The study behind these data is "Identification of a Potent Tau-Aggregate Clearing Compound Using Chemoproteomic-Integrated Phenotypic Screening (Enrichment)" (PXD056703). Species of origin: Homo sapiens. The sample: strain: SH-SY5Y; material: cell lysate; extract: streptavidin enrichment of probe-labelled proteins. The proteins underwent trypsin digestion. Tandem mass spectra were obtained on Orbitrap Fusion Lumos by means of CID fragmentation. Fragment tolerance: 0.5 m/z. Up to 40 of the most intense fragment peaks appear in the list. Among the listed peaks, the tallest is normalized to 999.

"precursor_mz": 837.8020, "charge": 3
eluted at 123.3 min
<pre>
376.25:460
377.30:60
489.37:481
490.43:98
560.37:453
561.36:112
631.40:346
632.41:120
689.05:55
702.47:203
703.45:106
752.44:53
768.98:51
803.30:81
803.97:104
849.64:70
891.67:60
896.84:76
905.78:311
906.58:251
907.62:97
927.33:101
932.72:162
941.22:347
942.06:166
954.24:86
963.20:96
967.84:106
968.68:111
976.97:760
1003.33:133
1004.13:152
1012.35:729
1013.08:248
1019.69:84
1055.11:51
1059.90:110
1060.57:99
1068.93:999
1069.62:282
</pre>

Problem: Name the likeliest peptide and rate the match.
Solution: VVGFHVLGPNAGEVTQGFAAALK[TMT6plex]
Confidence: 0.99
Other contenders: none found

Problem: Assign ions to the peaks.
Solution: y1 376.25; y2 489.37; y3 560.37; y4 631.40; y5 702.47; y6 849.64; y19 2+ 1055.11; b7 752.44; b14 2+ 689.05; b18 2+ 905.78; b19 2+ 941.22; b20 2+ 976.97; b21 2+ 1012.35; b22 2+ 1068.93; y14 2+ or b16 2+ 803.30; y1 M+1 377.30; y2 M+1 490.43; y3 M+1 561.36; y4 M+1 632.41; y5 M+1 703.45

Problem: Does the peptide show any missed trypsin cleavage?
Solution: No missed sites.

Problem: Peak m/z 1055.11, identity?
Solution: m/z: 1055.11 | Ion: y19 2+ | Description: the last 19 residues (HVLGPNAGEVTQGFAAALK), charge 2+

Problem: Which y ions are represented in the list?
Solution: y1, y2, y3, y4, y5, y6 and y19.